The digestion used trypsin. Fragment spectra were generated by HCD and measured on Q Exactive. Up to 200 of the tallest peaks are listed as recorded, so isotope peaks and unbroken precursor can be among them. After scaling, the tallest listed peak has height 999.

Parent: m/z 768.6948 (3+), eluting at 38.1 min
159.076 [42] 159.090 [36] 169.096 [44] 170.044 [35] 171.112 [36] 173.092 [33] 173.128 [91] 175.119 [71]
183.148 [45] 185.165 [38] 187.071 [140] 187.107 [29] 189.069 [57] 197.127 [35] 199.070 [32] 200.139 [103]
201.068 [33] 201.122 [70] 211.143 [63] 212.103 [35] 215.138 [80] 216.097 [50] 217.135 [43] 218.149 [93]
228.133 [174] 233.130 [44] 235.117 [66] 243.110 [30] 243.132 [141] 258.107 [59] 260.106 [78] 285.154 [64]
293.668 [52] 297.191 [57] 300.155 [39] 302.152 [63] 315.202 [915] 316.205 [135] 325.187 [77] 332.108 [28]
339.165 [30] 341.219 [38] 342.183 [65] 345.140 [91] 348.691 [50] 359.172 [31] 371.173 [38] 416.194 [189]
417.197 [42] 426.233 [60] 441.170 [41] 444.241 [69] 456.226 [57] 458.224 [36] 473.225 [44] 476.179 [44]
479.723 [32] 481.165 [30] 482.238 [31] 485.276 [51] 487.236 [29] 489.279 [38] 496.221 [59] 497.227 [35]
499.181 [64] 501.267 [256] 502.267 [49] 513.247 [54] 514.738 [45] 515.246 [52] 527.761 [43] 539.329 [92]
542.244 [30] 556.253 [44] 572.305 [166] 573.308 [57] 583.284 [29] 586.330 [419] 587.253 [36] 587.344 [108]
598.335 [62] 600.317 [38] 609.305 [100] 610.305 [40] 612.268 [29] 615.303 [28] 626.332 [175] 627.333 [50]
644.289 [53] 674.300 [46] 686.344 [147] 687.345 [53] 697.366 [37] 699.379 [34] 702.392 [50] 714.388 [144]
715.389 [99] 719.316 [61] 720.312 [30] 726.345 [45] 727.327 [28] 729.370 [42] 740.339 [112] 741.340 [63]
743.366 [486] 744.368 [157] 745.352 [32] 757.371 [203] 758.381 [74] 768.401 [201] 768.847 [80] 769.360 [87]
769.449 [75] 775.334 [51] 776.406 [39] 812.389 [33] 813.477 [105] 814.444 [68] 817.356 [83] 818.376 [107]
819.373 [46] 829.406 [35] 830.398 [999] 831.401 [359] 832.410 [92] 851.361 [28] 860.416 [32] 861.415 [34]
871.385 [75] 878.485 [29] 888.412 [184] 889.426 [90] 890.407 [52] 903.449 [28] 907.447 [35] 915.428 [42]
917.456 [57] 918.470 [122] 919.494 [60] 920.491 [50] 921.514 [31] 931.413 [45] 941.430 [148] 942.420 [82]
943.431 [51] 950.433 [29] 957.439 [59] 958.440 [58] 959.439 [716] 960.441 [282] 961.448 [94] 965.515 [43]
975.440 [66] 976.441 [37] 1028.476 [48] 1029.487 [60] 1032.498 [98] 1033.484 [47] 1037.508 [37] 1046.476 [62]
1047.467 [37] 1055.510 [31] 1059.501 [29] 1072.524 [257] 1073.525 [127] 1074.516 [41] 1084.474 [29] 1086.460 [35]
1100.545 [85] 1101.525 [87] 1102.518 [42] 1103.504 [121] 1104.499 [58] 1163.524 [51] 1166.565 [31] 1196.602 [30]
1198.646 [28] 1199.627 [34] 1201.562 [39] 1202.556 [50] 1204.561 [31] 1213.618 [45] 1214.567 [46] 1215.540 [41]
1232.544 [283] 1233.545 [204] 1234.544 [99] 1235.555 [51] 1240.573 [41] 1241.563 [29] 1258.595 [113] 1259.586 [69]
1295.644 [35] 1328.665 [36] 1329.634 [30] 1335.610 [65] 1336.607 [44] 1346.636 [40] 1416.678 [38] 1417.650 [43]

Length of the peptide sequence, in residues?
It contains 23 residues.

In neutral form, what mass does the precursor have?
2303.063 Da, the result of (m/z minus 1.00728) times 3.

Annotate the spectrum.
218.15 -> y2 +AK; 315.20 -> y3 +P; 444.24 -> y4 +E; 501.27 -> y5 +G; 572.31 -> y6 +A; 686.34 -> y7 +N; 743.37 -> y8 +G; 830.40 -> y9 +S; 959.44 -> y10 +E; 1072.52 -> y11 +L; 1201.56 -> y12 +E; 1258.60 -> y13 +G; 1329.63 -> y14 +A; 189.07 -> b2 +MG; 302.15 -> b3 +I; 416.19 -> b4 +N; 513.25 -> b5 +P; 626.33 -> b6 +I; 757.37 -> b7 +M; 888.41 -> b8 +M; 975.44 -> b9 +S; 1046.48 -> b10 +A; 1103.50 -> b11 +G; 1232.54 -> b12 +E; 200.14 -> y2-H2O; 201.12 -> y2-NH3; 297.19 -> y3-H2O; 426.23 -> y4-H2O; 726.35 -> y8-NH3; 812.39 -> y9-H2O; 941.43 -> y10-H2O; 942.42 -> y10-NH3; 527.76 -> y11-H2O++; 1240.57 -> y13-H2O; 496.22 -> b5-NH3; 609.31 -> b6-NH3; 740.34 -> b7-NH3; 871.39 -> b8-NH3; 957.44 -> b9-H2O; 1028.48 -> b10-H2O; 598.34 -> a6; 860.42 -> a8; 159.08 -> SA internal; 169.10 -> PA internal; 171.11 -> GI internal; 183.15 -> PI-CO internal; 187.07 -> GE internal; 211.14 -> PI internal; 212.10 -> NP internal; 215.14 -> EL-CO internal; 216.10 -> SAG internal; 228.13 -> IN internal; 243.11 -> GNA internal; 243.13 -> EL internal; 258.11 -> AGE internal; 285.15 -> GIN internal; 300.16 -> GEL internal; 325.19 -> INP internal; 342.18 -> PIM internal; 345.14 -> SAGE internal; 456.23 -> NPIM internal; 473.23 -> PIMM internal; 316.21 -> y3 13C; 417.20 -> b4 13C; 497.23 -> b5-NH3 13C; 502.27 -> y5 13C; 573.31 -> y6 13C; 610.31 -> b6-NH3 13C; 627.33 -> b6 13C; 687.35 -> y7 13C; 741.34 -> b7-NH3 13C; 744.37 -> y8 13C; 831.40 -> y9 13C; 832.41 -> y9 13C2; 861.42 -> a8 13C; 943.43 -> y10-NH3 13C; 958.44 -> b9-H2O 13C; 960.44 -> y10 13C; 961.45 -> y10 13C2; 976.44 -> b9 13C; 1029.49 -> b10-H2O 13C; 1073.53 -> y11 13C; 1104.50 -> b11 13C; 1202.56 -> y12 13C; 1233.55 -> b12 13C; 1234.54 -> b12 13C2; 1235.56 -> b12 13C3

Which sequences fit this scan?
MGINPIMMSAGELESGNAGEPAK
How sure: 99%

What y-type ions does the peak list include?
y2, y3, y4, y5, y6, y7, y8, y9, y10, y11, y12, y13 and y14.

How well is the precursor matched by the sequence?
Calculated m/z 768.6938 implies an error of +1.3 ppm.

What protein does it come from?
Ribulose bisphosphate carboxylase/oxygenase activase 1, chloroplastic (Q40460, Nicotiana tabacum), residues 186 to 208 (not unique: other genes encoding it, 7).

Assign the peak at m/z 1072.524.
m/z 1072.524, ion y11, the last 11 residues (LESGNAGEPAK), charge 1+.